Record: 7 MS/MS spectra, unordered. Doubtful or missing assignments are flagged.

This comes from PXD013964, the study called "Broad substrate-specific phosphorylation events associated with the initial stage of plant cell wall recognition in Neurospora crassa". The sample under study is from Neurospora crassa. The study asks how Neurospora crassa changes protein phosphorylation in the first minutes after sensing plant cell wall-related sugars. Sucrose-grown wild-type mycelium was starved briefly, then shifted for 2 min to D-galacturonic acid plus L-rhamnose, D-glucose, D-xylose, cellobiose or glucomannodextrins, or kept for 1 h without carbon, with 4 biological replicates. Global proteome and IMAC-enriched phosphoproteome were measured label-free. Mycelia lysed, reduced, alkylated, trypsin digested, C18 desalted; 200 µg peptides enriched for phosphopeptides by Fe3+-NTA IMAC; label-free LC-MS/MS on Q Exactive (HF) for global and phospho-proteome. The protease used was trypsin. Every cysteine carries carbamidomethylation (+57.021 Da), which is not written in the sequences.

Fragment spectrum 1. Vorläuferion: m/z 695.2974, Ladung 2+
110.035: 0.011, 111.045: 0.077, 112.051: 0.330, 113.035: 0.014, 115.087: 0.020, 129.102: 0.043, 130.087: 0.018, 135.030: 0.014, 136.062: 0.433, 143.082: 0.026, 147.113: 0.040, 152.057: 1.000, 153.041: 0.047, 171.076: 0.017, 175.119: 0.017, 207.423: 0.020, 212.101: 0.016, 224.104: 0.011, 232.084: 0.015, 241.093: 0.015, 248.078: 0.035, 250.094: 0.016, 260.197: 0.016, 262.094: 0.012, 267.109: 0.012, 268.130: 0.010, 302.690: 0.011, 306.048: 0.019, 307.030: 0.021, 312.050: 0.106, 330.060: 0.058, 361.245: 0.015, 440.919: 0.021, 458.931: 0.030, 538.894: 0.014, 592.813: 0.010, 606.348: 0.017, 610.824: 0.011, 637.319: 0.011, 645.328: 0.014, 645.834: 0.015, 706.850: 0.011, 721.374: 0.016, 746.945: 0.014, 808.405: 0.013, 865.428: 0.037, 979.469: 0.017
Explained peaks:
m/z 147.113: y1 +K
m/z 260.197: y2 +L
m/z 361.245: y3 +T
m/z 606.348: y6 +SSA
m/z 721.374: y7 +D
m/z 808.405: y8 +S
m/z 865.428: y9 +G
m/z 979.469: y10 +N
m/z 143.082: b2 +AA
m/z 129.102: y1-18
m/z 130.087: y1-17
m/z 212.101: b3-98
m/z 115.087: a2
Peptide candidates:
- AAS[Phospho]TNGSDSSATLK (0.65)
- AAST[Phospho]NGSDSSATLK (0.20)
The fragments leave the site open.

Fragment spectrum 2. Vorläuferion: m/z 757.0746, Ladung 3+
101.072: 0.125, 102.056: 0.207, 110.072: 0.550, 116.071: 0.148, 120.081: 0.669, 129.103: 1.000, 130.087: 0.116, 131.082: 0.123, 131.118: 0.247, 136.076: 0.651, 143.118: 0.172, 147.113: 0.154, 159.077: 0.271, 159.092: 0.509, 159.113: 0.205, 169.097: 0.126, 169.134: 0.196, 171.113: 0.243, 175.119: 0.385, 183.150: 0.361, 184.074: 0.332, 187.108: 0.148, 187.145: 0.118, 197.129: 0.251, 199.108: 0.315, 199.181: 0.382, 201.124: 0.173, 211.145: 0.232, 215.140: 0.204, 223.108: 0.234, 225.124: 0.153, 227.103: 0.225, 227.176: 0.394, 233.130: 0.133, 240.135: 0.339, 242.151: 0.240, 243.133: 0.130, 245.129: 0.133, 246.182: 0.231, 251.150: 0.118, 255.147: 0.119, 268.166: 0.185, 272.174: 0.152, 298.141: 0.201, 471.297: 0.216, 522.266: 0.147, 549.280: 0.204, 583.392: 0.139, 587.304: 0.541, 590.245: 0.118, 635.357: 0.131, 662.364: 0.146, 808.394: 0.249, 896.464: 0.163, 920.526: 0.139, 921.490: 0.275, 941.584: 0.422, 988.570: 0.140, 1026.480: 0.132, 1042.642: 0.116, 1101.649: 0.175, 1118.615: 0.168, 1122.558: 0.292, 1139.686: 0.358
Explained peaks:
m/z 175.119: y1 +R
m/z 272.174: y2 +P
m/z 549.280: y5 +GGY
m/z 662.364: y6 +I
m/z 896.464: y8 +AY
m/z 1122.558: y10 +PE
m/z 808.394: b8
m/z 921.490: b9 +L
m/z 255.147: y2-17
m/z 298.141: internal PEA
m/z 102.056: imm(E)
m/z 110.072: imm(H)
m/z 136.076: imm(Y)
Peptide candidates:
- AASNHVDILLLPEAYIGGYPR (0.90)
Modified residues: none
Bond coverage: 8 of 20

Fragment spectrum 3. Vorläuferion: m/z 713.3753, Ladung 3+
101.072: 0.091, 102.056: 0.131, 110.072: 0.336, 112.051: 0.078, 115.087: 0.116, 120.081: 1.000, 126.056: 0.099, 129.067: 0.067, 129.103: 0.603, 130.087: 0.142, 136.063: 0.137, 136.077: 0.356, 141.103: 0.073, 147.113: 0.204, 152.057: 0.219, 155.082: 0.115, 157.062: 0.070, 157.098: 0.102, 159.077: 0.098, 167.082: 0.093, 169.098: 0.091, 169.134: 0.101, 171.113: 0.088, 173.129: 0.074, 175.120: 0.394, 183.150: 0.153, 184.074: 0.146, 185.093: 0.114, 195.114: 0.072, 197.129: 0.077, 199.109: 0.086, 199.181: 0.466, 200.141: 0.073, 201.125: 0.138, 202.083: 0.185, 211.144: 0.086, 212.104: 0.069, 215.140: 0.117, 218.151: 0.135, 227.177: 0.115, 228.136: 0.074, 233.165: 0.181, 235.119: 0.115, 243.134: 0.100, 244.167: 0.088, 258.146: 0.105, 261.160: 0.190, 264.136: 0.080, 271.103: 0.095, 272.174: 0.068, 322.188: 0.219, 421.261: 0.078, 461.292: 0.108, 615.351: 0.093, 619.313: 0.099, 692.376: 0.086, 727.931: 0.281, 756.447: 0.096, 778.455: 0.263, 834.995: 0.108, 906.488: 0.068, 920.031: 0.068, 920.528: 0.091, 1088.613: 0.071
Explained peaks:
m/z 175.120: y1 +R
m/z 322.188: y2 +F
m/z 692.376: y6
m/z 1088.613: y10
m/z 727.931: y13^2 +PIR
m/z 778.455: y14^2 +T
m/z 834.995: y15^2 +I
m/z 202.083: b2 +SN
m/z 920.031: y17-98^2
m/z 184.074: b2-18
m/z 271.103: b3-98
m/z 228.136: internal VGA
m/z 102.056: imm(E)
m/z 120.081: imm(F)
m/z 920.528: y17-98^2 iso1
Peptide candidates:
- SNS[Phospho]TITPIRPSLVGALEFR (0.50)
- SNST[Phospho]ITPIRPSLVGALEFR (0.35)
The fragments leave the site open.

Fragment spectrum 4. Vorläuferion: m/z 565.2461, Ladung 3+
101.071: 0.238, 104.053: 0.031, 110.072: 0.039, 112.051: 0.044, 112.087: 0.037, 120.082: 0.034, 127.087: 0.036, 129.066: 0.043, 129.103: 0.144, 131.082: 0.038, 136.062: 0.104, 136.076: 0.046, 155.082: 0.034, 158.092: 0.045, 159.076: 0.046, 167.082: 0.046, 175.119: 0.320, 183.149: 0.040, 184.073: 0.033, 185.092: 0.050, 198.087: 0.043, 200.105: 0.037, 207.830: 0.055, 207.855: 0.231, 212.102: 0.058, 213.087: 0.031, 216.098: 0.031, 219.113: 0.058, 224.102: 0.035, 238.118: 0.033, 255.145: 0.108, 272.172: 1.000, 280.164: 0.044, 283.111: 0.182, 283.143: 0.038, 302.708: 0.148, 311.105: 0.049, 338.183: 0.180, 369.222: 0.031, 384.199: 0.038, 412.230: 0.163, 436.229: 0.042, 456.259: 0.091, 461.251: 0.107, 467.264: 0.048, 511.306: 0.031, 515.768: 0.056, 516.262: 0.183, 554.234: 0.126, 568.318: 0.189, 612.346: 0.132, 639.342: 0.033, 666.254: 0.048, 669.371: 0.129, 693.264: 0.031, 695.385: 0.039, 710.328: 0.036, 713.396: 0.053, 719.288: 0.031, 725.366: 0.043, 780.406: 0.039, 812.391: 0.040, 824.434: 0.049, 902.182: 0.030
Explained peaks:
m/z 175.119: y1 +R
m/z 272.172: y2 +P
m/z 554.234: y4 +TT[Phospho]
m/z 710.328: y6 +GV
m/z 311.105: b2 +M[Oxidation]Y
m/z 158.092: y1-17
m/z 255.145: y2-17
m/z 456.259: y4-98
m/z 612.346: y6-98
m/z 713.396: y7-98
m/z 666.254: b7-18
m/z 283.111: a2
m/z 129.066: internal GA
m/z 131.082: internal GT-28
m/z 159.076: internal GT
m/z 198.087: internal GTG-18
m/z 200.105: internal AQ
m/z 216.098: internal GTG
m/z 101.071: imm(Q)
m/z 104.053: imm(M)
m/z 112.087: imm(R-17)
m/z 136.076: imm(Y)
Peptide candidates:
- M[Oxidation]YGTGTGAQTGVTT[Phospho]PR (0.75)
- M[Oxidation]YGTGTGAQTGVT[Phospho]TPR (0.15)
The fragments leave the site open.

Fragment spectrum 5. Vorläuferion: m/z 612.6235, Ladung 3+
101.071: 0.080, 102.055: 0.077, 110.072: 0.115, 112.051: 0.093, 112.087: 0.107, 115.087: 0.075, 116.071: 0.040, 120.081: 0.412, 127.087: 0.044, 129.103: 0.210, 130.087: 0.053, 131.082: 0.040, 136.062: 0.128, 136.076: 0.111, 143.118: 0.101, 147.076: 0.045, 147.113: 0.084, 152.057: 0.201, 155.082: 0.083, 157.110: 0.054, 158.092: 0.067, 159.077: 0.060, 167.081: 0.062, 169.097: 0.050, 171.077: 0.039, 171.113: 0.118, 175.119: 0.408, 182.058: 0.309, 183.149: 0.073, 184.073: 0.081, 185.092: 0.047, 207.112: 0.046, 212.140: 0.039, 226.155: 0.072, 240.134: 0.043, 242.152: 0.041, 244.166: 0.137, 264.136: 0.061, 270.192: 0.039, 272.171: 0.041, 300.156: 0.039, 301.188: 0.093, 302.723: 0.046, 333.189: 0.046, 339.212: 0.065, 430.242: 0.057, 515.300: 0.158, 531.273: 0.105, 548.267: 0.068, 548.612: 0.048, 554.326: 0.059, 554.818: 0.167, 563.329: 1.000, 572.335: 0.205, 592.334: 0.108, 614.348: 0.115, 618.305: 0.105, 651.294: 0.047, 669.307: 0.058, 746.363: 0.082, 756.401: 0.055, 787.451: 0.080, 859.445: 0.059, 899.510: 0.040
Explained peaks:
m/z 175.119: y1 +R
m/z 531.273: y4 +PMQ
m/z 618.305: y5 +S
m/z 746.363: y6 +Q
m/z 859.445: y7 +L
m/z 171.113: b2 +AV
m/z 157.110: y1-18
m/z 158.092: y1-17
m/z 240.134: b3-18
m/z 669.307: b8-98
m/z 143.118: a2
m/z 101.071: imm(Q)
m/z 112.087: imm(R-17)
Peptide candidates:
- AVSPGMGS[Phospho]PILQSPMQR (0.60)
- AVS[Phospho]PGMGSPILQSPMQR (0.30)
The fragments leave the site open.

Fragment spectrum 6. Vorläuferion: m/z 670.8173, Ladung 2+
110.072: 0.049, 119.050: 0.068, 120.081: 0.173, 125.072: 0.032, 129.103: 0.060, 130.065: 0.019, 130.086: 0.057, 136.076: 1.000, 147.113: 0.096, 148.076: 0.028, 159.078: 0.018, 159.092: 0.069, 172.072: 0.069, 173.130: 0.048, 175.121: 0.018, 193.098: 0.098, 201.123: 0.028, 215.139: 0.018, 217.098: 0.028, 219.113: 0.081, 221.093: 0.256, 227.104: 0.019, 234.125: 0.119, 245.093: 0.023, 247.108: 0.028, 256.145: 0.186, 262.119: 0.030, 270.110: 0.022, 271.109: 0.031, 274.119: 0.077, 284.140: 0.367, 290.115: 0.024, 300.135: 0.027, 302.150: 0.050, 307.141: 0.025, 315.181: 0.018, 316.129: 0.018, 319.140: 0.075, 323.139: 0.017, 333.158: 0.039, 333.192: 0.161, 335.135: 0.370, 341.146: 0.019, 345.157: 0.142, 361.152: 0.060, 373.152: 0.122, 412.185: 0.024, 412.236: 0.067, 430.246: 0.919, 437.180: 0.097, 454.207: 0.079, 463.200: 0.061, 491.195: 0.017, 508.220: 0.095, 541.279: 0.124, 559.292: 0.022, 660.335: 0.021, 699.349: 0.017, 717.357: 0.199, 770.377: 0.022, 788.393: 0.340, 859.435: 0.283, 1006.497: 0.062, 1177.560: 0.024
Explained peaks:
m/z 147.113: y1 +K
m/z 333.192: y2 +W
m/z 430.246: y3 +P
m/z 559.292: y4 +E
m/z 660.335: y5 +T
m/z 717.357: y6 +G
m/z 788.393: y7 +A
m/z 859.435: y8 +A
m/z 1006.497: y9 +F
m/z 1177.560: y11 +GN
m/z 221.093: b2 +YG
m/z 335.135: b3 +N
m/z 129.103: y1-18
m/z 130.086: y1-17
m/z 315.181: y2-18
m/z 412.236: y3-18
m/z 541.279: y4-18
m/z 699.349: y6-18
m/z 770.377: y7-18
m/z 193.098: a2
m/z 307.141: a3
m/z 159.078: internal GT
m/z 172.072: internal GN
m/z 219.113: internal FA
m/z 227.104: internal EP
m/z 234.125: internal NF-28
m/z 256.145: internal PW-28
m/z 262.119: internal NF
m/z 284.140: internal PW
m/z 319.140: internal GNF
m/z 333.158: internal NFA
m/z 120.081: imm(F)
m/z 136.076: imm(Y)
m/z 159.092: imm(W)
Peptide candidates:
- YGNFAAGTEPWK (0.99)
Modified residues: none
Bond coverage: 11 of 11

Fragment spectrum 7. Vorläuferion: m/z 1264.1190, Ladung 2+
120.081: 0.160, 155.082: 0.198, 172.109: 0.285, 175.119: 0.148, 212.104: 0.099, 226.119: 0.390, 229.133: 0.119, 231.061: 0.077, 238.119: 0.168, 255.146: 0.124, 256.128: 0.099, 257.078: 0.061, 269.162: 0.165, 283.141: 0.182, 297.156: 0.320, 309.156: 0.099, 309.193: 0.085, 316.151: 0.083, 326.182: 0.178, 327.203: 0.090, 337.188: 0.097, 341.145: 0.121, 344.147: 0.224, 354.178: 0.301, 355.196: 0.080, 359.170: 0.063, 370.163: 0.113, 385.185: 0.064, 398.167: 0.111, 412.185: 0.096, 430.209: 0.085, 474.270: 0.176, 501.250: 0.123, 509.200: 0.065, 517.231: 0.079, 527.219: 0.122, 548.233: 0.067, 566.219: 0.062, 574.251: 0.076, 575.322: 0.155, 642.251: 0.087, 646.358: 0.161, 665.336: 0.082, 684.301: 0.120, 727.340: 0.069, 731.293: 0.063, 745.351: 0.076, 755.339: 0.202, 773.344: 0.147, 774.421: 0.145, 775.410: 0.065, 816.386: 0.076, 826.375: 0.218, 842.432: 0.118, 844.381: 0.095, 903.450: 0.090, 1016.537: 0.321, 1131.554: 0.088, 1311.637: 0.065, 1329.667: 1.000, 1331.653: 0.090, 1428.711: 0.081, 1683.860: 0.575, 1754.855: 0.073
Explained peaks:
m/z 175.119: y1 +R
m/z 474.270: y4 +GLE
m/z 575.322: y5 +T
m/z 646.358: y6 +A
m/z 774.421: y7 +Q
m/z 903.450: y8 +E
m/z 1016.537: y9 +L
m/z 1131.554: y10 +D
m/z 1329.667: y12 +PT
m/z 665.336: y12^2
m/z 1428.711: y13 +V
m/z 1683.860: y16 +PGT
m/z 842.432: y16^2
m/z 231.061: b2 +DD
m/z 344.147: b3 +L
m/z 548.233: b5 +FG
m/z 773.344: b8 +PGA
m/z 844.381: b9 +A
m/z 1311.637: y12-18
m/z 684.301: b7-18
m/z 755.339: b8-18
m/z 826.375: b9-18
m/z 316.151: a3
m/z 745.351: a8
m/z 816.386: a9
m/z 155.082: internal GP
m/z 212.104: internal GPG
m/z 226.119: internal PGA
m/z 238.119: internal PGT-18
m/z 256.128: internal PGT
m/z 283.141: internal GPGA
m/z 297.156: internal PGAA
m/z 355.196: internal PGTV
m/z 359.170: internal FGPG
m/z 120.081: imm(F)
Peptide candidates:
- DDLFGPGAAPGTVPTDLEQATGLER (0.99)
Modified residues: none
Bond coverage: 15 of 24